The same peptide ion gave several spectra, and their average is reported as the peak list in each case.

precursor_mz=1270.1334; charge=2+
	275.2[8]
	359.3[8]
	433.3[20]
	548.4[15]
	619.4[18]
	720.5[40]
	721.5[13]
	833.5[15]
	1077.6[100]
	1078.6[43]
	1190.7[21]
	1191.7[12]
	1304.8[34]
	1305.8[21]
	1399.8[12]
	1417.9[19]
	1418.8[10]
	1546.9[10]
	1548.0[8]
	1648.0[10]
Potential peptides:
#1 VELSSTM[+15.9949]QTEINLPFITADASGAK | confident, 99%
PTMs: oxidation on M7; Molecular formula: C109H179N27O40S; Theoretical neutral mass: 2538.2523 Da; Explained intensity: 98%; Bond coverage: 12 of 23
Marked peaks:
  275.2 y3
  433.3 y5
  548.4 y6
  619.4 y7
  720.5 y8
  833.5 y9
  1077.6 y11
  1190.7 y12
  1304.8 y13
  1417.9 y14
  1546.9 y15
  1648.0 y16
  1399.8 y14-H2O
  721.5 y8+i
  1078.6 y11+i
  1191.7 y12+i
  1305.8 y13+i
  1418.8 y14+i
  1548.0 y15+i

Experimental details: The sample material stems from Zea mays. Acquired with HCD fragmentation. Low-resolution MS/MS; allow 0.5 m/z on fragment masses.